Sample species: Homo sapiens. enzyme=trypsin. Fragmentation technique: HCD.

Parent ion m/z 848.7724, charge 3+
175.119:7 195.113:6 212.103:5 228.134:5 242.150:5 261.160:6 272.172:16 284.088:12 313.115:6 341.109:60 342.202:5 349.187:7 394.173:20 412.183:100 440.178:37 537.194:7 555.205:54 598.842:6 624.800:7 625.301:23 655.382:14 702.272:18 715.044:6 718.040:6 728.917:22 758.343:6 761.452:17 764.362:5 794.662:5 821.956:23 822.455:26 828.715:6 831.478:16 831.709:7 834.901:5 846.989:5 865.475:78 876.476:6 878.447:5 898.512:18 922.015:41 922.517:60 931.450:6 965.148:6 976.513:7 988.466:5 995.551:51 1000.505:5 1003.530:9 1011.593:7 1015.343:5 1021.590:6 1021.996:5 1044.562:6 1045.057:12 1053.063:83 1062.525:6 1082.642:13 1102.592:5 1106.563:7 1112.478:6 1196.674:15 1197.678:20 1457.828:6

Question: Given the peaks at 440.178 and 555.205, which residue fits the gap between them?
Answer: The gap is 115.027, which matches aspartate (D), residue mass 115.027.

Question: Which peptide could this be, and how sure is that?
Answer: (pyro)-QGDGVDFLSWFLNALHSALGGTKK
Conf.: almost certain

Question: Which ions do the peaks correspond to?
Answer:
y8 761.452
y9 +H 898.512
y10 +L 1011.593
y12 +NA 1196.674
y12++ 598.842
y13++ +L 655.382
y14++ +F 728.917
y15++ +W 821.956
y16++ +S 865.475
y17++ +L 922.015
y18++ +F 995.551
y19++ +D 1053.063
y20++ +V 1102.592
b3 +(pyro)-QGD 284.088
b4 +G 341.109
b5 +V 440.178
b6 +D 555.205
b7 +F 702.272
b6-H2O 537.194
a4 313.115
a5 412.183
internal LN 228.134
internal ALG 242.150
internal FL 261.160
y15++ iso1 822.455
y17++ iso1 922.517
y12 iso1 1197.678

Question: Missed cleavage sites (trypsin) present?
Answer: Number missed: 1, directly after K23.